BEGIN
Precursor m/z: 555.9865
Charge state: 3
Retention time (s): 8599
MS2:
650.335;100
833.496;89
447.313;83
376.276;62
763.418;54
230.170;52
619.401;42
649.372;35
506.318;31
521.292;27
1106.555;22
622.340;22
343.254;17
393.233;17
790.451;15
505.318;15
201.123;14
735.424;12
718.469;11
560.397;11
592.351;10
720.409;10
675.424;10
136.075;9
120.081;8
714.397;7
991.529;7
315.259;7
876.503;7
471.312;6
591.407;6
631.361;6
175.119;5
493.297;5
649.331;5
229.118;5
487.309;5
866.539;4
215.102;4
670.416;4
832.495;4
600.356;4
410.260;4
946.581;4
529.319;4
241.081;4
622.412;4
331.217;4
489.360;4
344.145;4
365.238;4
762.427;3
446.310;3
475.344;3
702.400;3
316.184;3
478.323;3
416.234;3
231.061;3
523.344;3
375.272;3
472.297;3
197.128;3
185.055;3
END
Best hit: (tmt)-YQELIN(deam)DIAK(tmt) [99%]
Formula: C70[13C]8H126N14[15N]2O23
Precursor mass error: -0.8 ppm
Intensity explained: 57%
Bonds covered: 9 of 9
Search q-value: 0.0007
Observed mass: 1664.938 Da
Order taken from the database: none
Fragment ions:
* 376.276 = y1+
* 447.313 = y2+
* 560.397 = y3+
* 675.424 = y4+
* 790.451 = y5+
* 393.233 = b1+
* 521.292 = b2+
* 650.335 = b3+
* 763.418 = b4+
* 876.503 = b5+
* 991.529 = b6+
* 1106.555 = b7+
* 365.238 = a1+
* 493.297 = a2+
* 622.340 = a3+
* 735.424 = a4+
* 201.123 = internal-IN(deam)-CO
* 229.118 = internal-IN(deam)
* 231.061 = internal-N(deam)D
* 344.145 = internal-IN(deam)D
* 136.075 = Y immonium
* 230.170 = cleaved tag

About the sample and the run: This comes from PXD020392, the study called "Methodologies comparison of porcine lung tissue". This sample is of Sus scrofa domesticus origin. Experimental condition: material: lung tissue; tmt mix: control and hydrogen sulfide inhalation lung samples; fraction: fraction 4. Digestion was done with trypsin. The measurements used Orbitrap Fusion Lumos as the mass spectrometer and HCD for fragmentation.